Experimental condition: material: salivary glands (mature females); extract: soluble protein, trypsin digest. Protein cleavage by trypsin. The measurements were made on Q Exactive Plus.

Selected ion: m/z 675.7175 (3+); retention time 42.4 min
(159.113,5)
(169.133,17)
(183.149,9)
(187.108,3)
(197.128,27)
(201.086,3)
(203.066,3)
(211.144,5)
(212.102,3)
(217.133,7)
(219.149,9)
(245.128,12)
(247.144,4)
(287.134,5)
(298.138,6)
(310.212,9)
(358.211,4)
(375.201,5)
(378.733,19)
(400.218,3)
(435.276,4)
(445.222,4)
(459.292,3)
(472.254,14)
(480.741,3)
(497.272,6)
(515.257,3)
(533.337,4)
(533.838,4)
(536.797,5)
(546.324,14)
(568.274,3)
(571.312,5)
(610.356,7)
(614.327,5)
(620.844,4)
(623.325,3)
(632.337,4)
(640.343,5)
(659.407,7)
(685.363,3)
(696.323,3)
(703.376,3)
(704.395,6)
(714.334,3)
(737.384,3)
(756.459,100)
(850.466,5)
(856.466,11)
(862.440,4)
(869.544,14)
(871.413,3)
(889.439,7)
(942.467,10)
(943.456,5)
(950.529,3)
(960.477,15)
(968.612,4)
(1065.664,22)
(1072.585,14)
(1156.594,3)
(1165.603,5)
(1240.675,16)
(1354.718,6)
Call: FVQGTVAEGAPVIPISAQLK 0.99
Modified residues: none | Intensity explained: 68% | Bond coverage: 12 of 19 | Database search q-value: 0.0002 | Order taken from the database: F1-V2, G4-V6, E8-G9, A17-K20
Ions assigned:
- 169.13: int. PV-CO
- 183.15: int. IP-CO
- 197.13: int. PV
- 201.09: int. AE
- 211.14: int. IP
- 219.15: a2
- 247.14: b2
- 287.13: int. QGT
- 310.21: int. PVI
- 375.20: b3
- 378.73: y7 2+
- 400.22: int. ISAQ
- 435.28: y8 2+
- 459.29: y4
- 497.27: int. PISAQ
- 515.26: b5-H2O
- 533.34: y10 2+
- 533.84: y10 2+ isotope
- 546.32: y5
- 610.36: int. PISAQL
- 614.33: b6-H2O
- 632.34: b6
- 659.41: y6
- 685.36: b7-H2O
- 703.38: b7
- 756.46: y7
- 869.54: y8
- 889.44: b9
- 942.47: b10-H2O
- 943.46: b10-NH3
- 960.48: b10
- 968.61: y9
- 1065.66: y10
- 1156.59: b12